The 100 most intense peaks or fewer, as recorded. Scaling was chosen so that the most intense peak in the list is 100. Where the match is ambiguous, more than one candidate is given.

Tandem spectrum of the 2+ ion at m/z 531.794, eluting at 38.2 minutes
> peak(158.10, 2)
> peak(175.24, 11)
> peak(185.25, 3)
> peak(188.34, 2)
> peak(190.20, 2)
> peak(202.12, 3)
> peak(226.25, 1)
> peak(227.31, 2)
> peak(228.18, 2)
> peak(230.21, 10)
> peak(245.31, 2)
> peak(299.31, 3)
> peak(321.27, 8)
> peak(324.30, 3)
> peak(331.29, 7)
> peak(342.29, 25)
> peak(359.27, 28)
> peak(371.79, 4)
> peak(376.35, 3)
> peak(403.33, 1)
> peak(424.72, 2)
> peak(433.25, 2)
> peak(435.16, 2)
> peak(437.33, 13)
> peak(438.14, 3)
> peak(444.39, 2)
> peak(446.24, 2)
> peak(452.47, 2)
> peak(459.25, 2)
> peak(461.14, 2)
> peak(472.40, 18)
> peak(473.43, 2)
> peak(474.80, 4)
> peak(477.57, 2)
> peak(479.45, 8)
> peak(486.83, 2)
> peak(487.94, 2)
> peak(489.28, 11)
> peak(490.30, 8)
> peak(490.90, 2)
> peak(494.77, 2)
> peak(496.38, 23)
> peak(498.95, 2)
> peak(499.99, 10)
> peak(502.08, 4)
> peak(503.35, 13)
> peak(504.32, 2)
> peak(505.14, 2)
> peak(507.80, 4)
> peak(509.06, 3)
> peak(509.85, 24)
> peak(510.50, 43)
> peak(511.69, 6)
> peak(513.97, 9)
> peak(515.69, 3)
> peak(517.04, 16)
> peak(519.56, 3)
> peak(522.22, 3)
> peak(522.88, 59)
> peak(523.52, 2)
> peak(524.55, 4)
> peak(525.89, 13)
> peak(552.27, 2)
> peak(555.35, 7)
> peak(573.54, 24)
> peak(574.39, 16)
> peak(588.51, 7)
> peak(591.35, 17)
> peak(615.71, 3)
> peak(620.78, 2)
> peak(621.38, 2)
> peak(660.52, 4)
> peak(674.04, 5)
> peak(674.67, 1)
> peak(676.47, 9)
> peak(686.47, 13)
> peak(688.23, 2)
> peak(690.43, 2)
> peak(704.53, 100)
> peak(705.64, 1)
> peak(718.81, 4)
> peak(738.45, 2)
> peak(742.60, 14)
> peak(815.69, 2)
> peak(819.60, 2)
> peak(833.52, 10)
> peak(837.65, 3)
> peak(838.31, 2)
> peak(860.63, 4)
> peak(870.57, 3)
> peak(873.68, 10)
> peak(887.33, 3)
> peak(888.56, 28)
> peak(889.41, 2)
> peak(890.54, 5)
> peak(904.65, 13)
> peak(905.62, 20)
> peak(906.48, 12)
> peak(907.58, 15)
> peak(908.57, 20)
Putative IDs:
  [TMT6plex]-EITMPSR, strong
PTMs: a TMT 6/10/11-plex tag on the N-terminus; Intensity explained: 42%; Cleavages seen: 4 of 6; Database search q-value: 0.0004; Protein match: Myocardial zonula adherens protein (Myzap, Q3UIJ9); Observed mass: 1061.573 Da; Residues whose order the peaks leave open: M4-S6
Peak annotations: y1 +R = 175.24 | y5 = 591.35 | y6 +I = 704.53 | b2 +[TMT6plex]-EI = 472.40 | b3 +T = 573.54 | b6 +MPS = 888.56 | y3-NH3 = 342.29 | b3-H2O = 555.35 | b6-H2O = 870.57 | a1 = 331.29 | a2 = 444.39 | a4 = 676.47 | y3 or b1 = 359.27 | b4-H2O or y6-H2O = 686.47 | precursor-H2O 2+ = 522.88 | b2 iso1 = 473.43 | y6 iso1 = 705.64 | b6 iso1 = 889.41

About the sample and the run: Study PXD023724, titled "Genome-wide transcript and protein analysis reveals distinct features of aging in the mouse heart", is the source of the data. The analysed material came from Mus musculus. Cleaved with trypsin. Peptides were fragmented with CID and the spectra were recorded on Orbitrap Fusion. Low-resolution MS/MS; allow 0.5 m/z on fragment masses.